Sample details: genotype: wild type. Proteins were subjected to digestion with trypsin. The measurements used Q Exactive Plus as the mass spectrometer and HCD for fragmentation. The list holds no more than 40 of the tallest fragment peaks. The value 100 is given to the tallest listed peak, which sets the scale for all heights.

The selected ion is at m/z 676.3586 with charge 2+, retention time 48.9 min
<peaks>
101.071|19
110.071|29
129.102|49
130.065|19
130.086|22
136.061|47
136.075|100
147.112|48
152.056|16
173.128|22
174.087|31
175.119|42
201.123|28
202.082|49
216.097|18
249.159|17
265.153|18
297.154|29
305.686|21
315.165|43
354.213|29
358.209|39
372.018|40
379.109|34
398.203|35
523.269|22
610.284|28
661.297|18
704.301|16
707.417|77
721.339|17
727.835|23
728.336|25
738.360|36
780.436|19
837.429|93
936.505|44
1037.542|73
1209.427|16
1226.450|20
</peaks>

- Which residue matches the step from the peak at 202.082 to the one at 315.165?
  The match is leucine or isoleucine (L/I): gap 113.083, residue mass 113.084.

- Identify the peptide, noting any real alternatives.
  NSLTVVQSSTSTK
Estimated confidence: 0.99

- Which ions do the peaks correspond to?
  101.071: imm. Q; 129.102: y1-H2O; 130.086: y1-NH3; 147.112: y1; 174.087: a2; 202.082: b2; 297.154: b3-H2O; 315.165: b3; 398.203: b4-H2O; 523.269: y5; 721.339: y7-NH3; 738.360: y7; 837.429: y8; 936.505: y9; 1037.542: y10

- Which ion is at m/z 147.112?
  The peak at m/z 147.112 is the ion y1, which here means the last residue (K), charge 1+.